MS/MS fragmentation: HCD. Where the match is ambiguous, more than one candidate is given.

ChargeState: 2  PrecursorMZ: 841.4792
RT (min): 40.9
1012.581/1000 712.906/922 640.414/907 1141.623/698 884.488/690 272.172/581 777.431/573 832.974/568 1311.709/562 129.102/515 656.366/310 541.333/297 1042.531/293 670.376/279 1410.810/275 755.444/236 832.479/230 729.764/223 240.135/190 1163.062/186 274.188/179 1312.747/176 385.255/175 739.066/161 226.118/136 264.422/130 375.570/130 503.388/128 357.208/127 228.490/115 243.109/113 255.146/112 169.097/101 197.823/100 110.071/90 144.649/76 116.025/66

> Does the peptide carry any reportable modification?
None to report.

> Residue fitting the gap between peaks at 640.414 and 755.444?
Observed difference: 115.030. Matching residue: aspartate (D). Residue mass: 115.027.

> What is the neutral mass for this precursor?
A neutral mass of 1680.944 Da follows from (m/z − 1.00728) × 2.

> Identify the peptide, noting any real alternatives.
KELGLEKEDAALLPR (99%)

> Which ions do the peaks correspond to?
y2 272.172, y3 385.255, y6 640.414, y7 755.444, y8 884.488, y9 1012.581, y10 1141.623, y12 1311.709, y12 2+ 656.366, y13 2+ 712.906, y14 2+ 777.431, b5 541.333, b6 670.376, b9 1042.531, y2-NH3 255.146, b2-H2O 240.135, prec-H2O 2+ 832.479, prec-NH3 2+ 832.974

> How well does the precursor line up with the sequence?
The theoretical m/z is 841.4778, which gives an error of +1.7 ppm.

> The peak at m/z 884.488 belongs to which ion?
m/z 884.488 is y8: the last 8 residues (EDAALLPR), charge 1+.

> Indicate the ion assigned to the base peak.
m/z 1012.581: y9, the last 9 residues (KEDAALLPR), charge 1+.